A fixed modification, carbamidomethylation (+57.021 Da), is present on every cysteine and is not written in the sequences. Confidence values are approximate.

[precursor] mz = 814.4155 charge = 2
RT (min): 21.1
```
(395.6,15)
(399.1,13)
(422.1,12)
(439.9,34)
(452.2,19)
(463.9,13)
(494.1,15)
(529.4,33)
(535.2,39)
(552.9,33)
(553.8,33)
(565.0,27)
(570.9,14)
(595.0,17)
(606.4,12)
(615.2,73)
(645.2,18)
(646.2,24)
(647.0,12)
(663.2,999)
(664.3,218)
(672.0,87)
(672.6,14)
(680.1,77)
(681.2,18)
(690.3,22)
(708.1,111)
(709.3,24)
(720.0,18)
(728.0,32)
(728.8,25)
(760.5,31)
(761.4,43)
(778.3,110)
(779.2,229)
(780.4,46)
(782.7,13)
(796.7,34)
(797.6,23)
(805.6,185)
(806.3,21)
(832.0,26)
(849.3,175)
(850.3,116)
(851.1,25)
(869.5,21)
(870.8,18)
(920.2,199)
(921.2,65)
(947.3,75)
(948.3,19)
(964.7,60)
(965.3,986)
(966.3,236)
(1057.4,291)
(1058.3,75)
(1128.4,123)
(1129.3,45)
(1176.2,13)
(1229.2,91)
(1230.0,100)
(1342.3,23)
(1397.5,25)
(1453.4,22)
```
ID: ATILTAHAADPNGYGR
Reliability: firm
Could also be: n/a
Modifications: none; Molecular formula: C70H110N22O23; Calculated mass: 1626.8114 Da; Share of listed intensity explained: 80%; Bonds covered: 9 of 15; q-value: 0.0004; Protein match: Bifunctional protein GlmU (glmU, A0A2T5IPB8); Protein positions: 126-141; Organism: Trichococcus patagoniensis
Fragment assignments:
y12++	615.2
y6-NH3	646.2
y6	663.2
y6 iso1	664.3
y13++	672.0
b7-H2O	690.3
b7	708.1
b7 iso1	709.3
b8-H2O	761.4
y7	778.3
b8	779.2
parent-H2O++	805.6
y8	849.3
y9	920.2
y9 iso1	921.2
b10-H2O	947.3
b10-H2O iso1	948.3
b10	965.3
b10 iso1	966.3
y10	1057.4
y10 iso1	1058.3
y11	1128.4
y11 iso1	1129.3
y12	1229.2
y13	1342.3
b15	1453.4

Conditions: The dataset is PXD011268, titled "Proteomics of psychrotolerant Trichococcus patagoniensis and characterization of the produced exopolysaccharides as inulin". Origin (species): Trichococcus patagoniensis. The digesting enzyme was trypsin. Mass spectrometer: LTQ Orbitrap. Fragmentation method: CID. Fragment m/z values are accurate only to about 0.5.